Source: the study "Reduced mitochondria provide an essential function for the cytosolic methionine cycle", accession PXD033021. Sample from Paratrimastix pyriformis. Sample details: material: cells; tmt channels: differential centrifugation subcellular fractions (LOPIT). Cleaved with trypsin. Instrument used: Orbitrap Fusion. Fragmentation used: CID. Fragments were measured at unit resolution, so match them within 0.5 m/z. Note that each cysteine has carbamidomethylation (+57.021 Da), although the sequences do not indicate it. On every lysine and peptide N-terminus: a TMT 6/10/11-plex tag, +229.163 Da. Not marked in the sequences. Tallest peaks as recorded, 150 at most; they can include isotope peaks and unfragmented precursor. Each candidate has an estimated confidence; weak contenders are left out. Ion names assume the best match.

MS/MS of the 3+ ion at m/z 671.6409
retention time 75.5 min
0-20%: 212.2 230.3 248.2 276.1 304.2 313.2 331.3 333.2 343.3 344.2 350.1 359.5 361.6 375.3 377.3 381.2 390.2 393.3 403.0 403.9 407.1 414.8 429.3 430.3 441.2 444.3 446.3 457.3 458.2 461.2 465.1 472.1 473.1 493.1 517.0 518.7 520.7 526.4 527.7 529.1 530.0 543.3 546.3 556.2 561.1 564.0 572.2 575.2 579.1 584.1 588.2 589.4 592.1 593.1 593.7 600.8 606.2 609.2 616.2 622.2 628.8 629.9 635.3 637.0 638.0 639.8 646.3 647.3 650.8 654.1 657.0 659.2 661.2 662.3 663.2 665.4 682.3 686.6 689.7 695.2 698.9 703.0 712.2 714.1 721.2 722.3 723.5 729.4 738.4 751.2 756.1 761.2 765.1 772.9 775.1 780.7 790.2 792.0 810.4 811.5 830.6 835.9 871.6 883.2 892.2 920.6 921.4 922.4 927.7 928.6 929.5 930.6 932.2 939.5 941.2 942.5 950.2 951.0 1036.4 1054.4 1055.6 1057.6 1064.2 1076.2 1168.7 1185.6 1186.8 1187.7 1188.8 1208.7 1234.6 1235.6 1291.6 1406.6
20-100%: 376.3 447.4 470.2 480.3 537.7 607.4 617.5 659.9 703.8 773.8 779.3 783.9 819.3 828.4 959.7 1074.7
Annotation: 304.2 = y3^2+, 343.3 = b1, 376.3 = y1, 377.3 = y1 M+1, 414.8 = b5^2+, 447.4 = y2, 457.3 = b2, 458.2 = b2 M+1, 470.2 = y6^2+, 480.3 = b6^2+, 527.7 = y7^2+, 537.7 = b7^2+, 593.1 = y8^2+, 607.4 = y3, 617.5 = b3, 695.2 = b10-H2O^2+, 698.9 = y10^2+, 703.8 = b10^2+, 722.3 = y4, 775.1 = b11-H2O^2+, 783.9 = b11^2+, 819.3 = b12^2+, 828.4 = b5, 835.9 = y12^2+, 939.5 = y6, 959.7 = b6, 1054.4 = y7, 1055.6 = y7 M+1, 1074.7 = b7, 1185.6 = y8, 1234.6 = b8, 1235.6 = b8 M+1, 1291.6 = b9, 1406.6 = b10
Candidates:
1) INCPNMDCGDCAK	99%
Calculated monoisotopic mass: 2011.8990 Da | Protein: ADP-ribosylation factor 1 (PAPYR_8108, A0ABQ8UBF6) | Organism: Paratrimastix pyriformis | Neutral mass: 2011.901 Da